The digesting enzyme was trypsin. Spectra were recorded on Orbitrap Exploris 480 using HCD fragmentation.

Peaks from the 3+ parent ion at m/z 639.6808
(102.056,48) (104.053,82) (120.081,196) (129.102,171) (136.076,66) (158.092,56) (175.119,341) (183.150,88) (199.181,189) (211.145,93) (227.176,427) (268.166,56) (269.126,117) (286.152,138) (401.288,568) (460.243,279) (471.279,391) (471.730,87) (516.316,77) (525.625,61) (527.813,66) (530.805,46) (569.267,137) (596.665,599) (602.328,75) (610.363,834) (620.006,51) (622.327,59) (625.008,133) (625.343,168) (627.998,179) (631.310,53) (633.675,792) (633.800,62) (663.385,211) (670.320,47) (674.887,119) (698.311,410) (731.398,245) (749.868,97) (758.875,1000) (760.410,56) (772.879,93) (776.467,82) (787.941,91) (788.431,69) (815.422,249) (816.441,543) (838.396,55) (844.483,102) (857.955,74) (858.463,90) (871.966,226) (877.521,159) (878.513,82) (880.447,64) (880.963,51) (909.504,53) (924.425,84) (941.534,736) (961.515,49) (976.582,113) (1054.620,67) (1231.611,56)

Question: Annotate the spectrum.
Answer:
- a1, 102.06
- F immonium, 120.08
- y1-17, 158.09
- y1, 175.12
- internal-LL-28, 199.18
- internal-LL, 227.18
- b2-17, 269.13
- b2, 286.15
- y3, 401.29
- y4, 516.32
- y13^3, 525.63
- b5, 569.27
- y15^3, 596.67
- y10^2, 610.36
- parent-18^3, 633.68
- y5, 663.39
- a6, 670.32
- y11^2, 674.89
- b6, 698.31
- b13-18^2, 749.87
- b13^2, 758.88
- y6, 776.47
- b14^2, 815.42
- y14^2, 816.44
- b15^2, 871.97
- y7, 877.52
- b8-17, 924.43
- y8, 976.58

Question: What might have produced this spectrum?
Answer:
#1 ERGPEESRVTLFDLLR (very high)